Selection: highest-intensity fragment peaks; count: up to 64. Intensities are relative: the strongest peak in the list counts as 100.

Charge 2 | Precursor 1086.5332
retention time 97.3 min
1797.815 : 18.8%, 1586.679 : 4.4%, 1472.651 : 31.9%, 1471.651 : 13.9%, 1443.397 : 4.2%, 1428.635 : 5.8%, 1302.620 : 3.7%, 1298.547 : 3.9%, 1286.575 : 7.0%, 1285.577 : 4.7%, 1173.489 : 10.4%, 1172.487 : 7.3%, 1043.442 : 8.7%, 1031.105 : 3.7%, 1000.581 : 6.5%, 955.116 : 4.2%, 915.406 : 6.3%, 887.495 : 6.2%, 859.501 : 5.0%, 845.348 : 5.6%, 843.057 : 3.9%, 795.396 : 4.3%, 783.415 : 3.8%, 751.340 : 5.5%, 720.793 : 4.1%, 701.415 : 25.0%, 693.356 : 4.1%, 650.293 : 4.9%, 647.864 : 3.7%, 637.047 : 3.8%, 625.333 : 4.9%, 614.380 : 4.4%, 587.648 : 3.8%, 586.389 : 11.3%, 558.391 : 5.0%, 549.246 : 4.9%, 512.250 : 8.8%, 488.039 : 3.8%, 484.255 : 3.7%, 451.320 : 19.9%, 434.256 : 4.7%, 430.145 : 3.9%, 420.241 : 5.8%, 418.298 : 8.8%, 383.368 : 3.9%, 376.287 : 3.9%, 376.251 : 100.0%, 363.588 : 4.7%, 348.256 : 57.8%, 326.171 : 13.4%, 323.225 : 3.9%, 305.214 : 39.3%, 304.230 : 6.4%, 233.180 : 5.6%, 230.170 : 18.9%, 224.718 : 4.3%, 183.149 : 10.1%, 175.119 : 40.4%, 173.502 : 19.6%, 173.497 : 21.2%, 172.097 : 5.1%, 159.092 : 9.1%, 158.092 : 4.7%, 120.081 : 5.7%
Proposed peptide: [TMTpro]-APIDWIEEYTTGMADR (confidence 0.99)
Molecular formula: C90[13C]7H147N21[15N]2O31S | Share of listed intensity explained: 59% | Cleavages seen: 10 of 15 | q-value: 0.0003 | Protein: Alpha-1,3/1,6-mannosyltransferase ALG2 (Alg2, A6KJG8) | Neutral mass: 2171.052 Da | Residues the ladder does not order: P2-I3, E8-Y9, G12-D15
Annotated peaks:
158.092: y1-NH3
159.092: W immonium
175.119: y1
305.214: cleaved tag
326.171: int PID
348.256: a1
376.251: b1
512.250: int PIDW
549.246: y5
558.391: a3
586.389: b3
625.333: int PIDWI
650.293: y6
701.415: b4
751.340: y7
859.501: a5
887.495: b5
1000.581: b6
1043.442: y9
1172.487: y10
1173.489: y10 iso1
1285.577: y11
1286.575: y11 iso1
1471.651: y12
1586.679: y13

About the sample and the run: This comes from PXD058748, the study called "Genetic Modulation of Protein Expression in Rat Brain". Derived from Rattus norvegicus. The sample: material: whole brain. Proteins were digested with trypsin. Instrument: Orbitrap Fusion; fragmentation: HCD.